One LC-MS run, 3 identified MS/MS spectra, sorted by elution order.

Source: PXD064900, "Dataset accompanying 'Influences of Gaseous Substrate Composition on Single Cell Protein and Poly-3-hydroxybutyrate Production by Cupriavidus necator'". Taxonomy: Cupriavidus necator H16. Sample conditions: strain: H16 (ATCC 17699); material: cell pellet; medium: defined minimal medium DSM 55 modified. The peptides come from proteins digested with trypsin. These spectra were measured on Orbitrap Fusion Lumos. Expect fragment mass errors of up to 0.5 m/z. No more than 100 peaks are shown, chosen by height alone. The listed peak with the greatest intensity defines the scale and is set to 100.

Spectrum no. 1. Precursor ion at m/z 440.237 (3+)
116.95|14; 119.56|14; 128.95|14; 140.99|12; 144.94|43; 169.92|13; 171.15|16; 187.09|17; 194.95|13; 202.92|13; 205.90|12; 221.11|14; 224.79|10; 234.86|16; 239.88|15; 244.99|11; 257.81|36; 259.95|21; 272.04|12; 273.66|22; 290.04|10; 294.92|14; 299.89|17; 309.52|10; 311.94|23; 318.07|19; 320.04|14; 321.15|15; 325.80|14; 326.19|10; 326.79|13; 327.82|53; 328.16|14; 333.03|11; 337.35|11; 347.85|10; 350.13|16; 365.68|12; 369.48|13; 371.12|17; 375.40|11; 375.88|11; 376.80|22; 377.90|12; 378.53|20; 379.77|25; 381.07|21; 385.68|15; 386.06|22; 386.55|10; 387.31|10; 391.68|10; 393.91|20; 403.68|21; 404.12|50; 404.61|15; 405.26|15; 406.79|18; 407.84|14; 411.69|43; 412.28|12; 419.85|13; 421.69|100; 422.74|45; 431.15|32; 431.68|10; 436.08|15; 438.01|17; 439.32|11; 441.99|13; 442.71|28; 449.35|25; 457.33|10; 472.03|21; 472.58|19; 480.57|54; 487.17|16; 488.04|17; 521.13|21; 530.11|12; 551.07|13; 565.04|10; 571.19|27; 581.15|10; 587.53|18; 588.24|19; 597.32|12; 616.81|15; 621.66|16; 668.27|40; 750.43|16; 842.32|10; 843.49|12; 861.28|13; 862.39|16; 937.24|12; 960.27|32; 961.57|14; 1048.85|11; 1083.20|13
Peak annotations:
  116.95 a2
  144.94 b2
  259.95 b3
  327.82 b7-H2O²⁺
  431.15 y7²⁺
  480.57 y8²⁺
  530.11 y9²⁺
  861.28 y7
  960.27 y8
Top hit: SGDVVTIREQSK
Conf.: 0.90
Competing matches: none found
Modifications: none | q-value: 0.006 | Precursor neutral mass: 1317.689 Da

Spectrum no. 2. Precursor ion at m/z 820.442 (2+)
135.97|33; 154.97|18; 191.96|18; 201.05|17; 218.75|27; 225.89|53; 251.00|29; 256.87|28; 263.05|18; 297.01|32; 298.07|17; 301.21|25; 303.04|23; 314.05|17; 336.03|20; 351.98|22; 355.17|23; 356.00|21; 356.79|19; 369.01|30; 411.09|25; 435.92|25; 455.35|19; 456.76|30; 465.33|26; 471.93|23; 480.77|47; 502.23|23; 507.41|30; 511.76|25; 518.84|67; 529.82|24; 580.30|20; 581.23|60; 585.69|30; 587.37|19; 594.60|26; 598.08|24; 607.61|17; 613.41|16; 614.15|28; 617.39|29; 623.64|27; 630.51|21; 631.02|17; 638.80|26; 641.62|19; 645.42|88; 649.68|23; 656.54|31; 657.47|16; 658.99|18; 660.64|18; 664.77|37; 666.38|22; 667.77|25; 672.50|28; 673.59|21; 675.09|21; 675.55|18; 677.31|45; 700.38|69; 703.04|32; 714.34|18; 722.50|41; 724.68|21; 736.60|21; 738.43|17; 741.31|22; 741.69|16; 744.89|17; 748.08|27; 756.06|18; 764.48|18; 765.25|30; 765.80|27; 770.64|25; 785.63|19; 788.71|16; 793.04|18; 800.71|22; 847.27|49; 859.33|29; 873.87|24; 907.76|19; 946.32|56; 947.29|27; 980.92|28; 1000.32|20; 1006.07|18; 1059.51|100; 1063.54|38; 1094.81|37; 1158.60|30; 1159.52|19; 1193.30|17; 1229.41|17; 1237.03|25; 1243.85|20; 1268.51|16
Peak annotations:
  411.09 b4
  581.23 b6
  666.38 a7
  677.31 y7
  847.27 y9
  946.32 y10
  947.29 y10+i
  1059.51 y11
  1158.60 y12
  1159.52 y12+i
Top hit: ANPQAVLVIGSGSEAAR
Conf.: 0.90
Competing matches: none found
Modifications: none | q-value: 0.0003 | Precursor neutral mass: 1638.869 Da

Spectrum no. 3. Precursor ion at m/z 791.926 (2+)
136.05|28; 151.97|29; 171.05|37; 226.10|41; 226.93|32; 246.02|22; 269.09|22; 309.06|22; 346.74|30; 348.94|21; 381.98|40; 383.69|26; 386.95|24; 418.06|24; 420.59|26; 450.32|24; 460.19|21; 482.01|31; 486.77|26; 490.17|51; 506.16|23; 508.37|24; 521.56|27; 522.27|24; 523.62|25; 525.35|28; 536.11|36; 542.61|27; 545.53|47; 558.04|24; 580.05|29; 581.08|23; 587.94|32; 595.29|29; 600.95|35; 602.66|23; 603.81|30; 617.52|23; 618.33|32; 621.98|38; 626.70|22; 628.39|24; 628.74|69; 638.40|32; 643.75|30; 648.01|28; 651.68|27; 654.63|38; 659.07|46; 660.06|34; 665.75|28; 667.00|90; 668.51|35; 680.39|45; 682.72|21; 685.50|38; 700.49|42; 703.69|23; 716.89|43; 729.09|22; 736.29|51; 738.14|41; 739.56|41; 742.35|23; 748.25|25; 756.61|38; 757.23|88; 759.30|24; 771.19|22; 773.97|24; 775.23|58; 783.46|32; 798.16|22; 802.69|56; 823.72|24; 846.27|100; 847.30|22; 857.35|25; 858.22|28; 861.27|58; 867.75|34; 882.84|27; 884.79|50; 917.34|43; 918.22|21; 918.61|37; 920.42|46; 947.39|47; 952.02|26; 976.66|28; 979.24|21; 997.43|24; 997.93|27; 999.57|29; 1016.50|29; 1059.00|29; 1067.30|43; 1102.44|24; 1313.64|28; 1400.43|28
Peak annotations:
  171.05 a2
  246.02 y2
  418.06 y4
  482.01 b5
  742.35 y15²⁺
  775.23 y7
  846.27 y8
  847.30 y8+i
  917.34 y9
  918.22 y9+i
Top hit: VVEPGALAAEVEATAR
Conf.: 0.90
Competing matches: none found
Modifications: none | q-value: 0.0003 | Precursor neutral mass: 1581.837 Da